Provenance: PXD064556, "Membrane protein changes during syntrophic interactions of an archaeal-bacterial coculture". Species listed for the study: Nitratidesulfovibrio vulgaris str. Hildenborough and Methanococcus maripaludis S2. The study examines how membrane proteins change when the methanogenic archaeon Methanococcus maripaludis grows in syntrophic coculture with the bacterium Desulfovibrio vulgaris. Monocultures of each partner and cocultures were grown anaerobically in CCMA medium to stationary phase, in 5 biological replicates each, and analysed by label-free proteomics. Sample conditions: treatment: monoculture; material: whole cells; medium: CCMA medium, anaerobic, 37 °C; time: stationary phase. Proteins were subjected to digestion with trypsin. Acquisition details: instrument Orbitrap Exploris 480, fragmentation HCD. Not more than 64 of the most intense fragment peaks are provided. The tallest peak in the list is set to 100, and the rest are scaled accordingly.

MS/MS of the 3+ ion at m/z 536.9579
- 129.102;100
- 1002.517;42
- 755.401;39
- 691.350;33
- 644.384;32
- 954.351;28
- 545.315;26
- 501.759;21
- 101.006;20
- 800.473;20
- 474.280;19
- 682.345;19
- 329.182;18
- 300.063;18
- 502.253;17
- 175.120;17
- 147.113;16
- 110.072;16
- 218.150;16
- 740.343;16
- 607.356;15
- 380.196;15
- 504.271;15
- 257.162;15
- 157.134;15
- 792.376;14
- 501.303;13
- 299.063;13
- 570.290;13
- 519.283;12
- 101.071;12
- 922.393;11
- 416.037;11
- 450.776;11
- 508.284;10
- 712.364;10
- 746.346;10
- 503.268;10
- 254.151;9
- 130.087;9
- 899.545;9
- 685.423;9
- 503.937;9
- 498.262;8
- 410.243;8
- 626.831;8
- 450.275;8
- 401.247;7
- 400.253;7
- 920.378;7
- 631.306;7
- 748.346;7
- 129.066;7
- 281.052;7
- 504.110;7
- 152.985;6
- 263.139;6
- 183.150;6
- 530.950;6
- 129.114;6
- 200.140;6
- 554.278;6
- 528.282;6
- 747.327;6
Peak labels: 147.113 (y(1)); 218.150 (y(2)); 792.376 (y(7)); 1002.517 (y(9)); 501.759 (y(9) 2+); 570.290 (y(10) 2+); 626.831 (y(11) 2+); 691.350 (y(12) 2+); 755.401 (y(13) 2+); 503.937 (y(13) 3+); 607.356 (b(5)); 129.102 (y(1)-H2O); 130.087 (y(1)-NH3); 200.140 (y(2)-H2O); 329.182 (y(3)-H2O); 682.345 (y(12)-H2O 2+); 800.473 (b(7)-NH3); 530.950 (p-H2O 3+); 380.196 (internal EIH); 110.072 (H immonium); 504.271 (y(13) 3+ isotope)
Match: VKEIHPLDDSKEAK - 99%
PTMs: none; Chemical formula: C70H117N19O24; Precursor mass error: -0.0 ppm; Bond coverage: 8 of 13; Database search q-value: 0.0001; Protein: 2,3-bisphosphoglycerate-independent phosphoglycerate mutase (apgM, Q6LXB3); Protein positions: 168-181; Taxon: Methanococcus maripaludis; Neutral mass: 1607.852 Da
Likely also present: ATVGVVAGGGRK, charge 2, m/z 536.32; its peaks: 474.280 (y(5)); 545.315 (y(6)); 644.384 (y(7)); 899.545 (y(10))